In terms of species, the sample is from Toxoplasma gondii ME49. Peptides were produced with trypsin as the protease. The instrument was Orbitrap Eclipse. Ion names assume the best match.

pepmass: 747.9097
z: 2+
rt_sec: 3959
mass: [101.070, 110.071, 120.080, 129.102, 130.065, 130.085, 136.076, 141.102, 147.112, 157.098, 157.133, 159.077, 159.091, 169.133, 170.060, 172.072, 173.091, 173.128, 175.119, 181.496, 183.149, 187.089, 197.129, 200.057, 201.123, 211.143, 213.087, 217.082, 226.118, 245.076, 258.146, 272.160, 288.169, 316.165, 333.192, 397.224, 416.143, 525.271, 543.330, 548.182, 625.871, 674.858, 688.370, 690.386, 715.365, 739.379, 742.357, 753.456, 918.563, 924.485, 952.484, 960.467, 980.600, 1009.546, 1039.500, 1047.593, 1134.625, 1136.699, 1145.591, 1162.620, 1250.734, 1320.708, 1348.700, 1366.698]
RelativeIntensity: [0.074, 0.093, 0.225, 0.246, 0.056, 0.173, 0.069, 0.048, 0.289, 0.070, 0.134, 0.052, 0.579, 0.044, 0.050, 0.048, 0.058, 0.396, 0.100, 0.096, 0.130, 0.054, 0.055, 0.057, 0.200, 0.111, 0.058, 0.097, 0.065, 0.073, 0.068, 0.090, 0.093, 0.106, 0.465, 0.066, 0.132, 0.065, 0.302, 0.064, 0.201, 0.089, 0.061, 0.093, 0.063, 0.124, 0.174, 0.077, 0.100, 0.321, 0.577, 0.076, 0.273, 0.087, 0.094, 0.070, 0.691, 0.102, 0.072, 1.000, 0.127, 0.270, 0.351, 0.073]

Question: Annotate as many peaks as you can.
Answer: 129.102 [y1-H2O+], 130.085 [y1-NH3+], 147.112 [y1+], 157.098 [int(GV)], 159.091 [immonium W], 172.072 [int(NG)], 183.149 [int(PL-CO)], 211.143 [int(PL)], 217.082 [a2+], 245.076 [b2+], 316.165 [y2-NH3+], 333.192 [y2+], 397.224 [int(PLW)], 416.143 [b4+], 525.271 [b10++], 543.330 [y4+], 625.871 [y11++], 674.858 [b12++], 690.386 [y12++], 742.357 [b7+], 753.456 [y6+], 924.485 [a9+], 952.484 [b9+], 980.600 [y8+], 1134.625 [a11+], 1136.699 [y10+], 1145.591 [b11-NH3+], 1162.620 [b11+], 1250.734 [y11+], 1320.708 [a12+], 1348.700 [b12+]

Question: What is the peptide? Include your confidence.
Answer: DENGVARPLPLWK
Reliability: 0.99

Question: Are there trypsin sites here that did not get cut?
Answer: Zero missed sites.

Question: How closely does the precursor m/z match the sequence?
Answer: The m/z calculates to 747.9068, so the error is +3.9 ppm.

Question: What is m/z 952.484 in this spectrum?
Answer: At m/z 952.484 the ion is b9+, which denotes the first 9 residues (DENGVARPL), charge 1+.